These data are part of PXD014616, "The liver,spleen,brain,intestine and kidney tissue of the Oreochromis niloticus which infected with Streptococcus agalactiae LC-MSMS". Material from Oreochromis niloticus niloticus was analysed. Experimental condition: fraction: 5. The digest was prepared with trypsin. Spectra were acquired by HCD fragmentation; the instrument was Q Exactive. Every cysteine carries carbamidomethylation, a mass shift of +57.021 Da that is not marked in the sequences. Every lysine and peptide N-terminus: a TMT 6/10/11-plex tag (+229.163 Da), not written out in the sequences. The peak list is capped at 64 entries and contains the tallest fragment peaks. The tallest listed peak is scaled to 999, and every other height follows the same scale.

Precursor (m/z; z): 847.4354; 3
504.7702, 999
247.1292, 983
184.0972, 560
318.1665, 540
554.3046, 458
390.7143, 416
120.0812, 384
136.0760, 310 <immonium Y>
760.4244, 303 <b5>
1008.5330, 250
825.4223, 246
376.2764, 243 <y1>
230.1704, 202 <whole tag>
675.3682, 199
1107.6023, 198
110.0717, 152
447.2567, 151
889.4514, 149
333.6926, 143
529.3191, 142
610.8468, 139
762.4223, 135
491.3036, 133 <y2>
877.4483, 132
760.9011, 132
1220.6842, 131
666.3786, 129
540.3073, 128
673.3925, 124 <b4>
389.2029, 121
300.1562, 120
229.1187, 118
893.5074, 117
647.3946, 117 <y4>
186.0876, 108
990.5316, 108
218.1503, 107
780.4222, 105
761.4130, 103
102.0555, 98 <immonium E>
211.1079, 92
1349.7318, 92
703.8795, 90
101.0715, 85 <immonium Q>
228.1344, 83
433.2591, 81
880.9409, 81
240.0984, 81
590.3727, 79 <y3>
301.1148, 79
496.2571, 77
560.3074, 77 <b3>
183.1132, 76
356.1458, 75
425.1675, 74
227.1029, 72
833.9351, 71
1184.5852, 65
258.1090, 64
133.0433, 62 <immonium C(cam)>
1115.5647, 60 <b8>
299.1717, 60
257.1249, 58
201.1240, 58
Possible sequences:
- QAMLSPEECYILDNGVDK - 90%
Molecular formula: C104[13C]8H180N24[15N]2O36S2; Calculated mass: 2539.2704 Da; Error: +5.5 ppm; Matched intensity: 17%; Bond coverage: 8 of 17; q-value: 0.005; Protein match: Scinderin like b (scinlb, A0A669DXB4); Position in protein: 312-329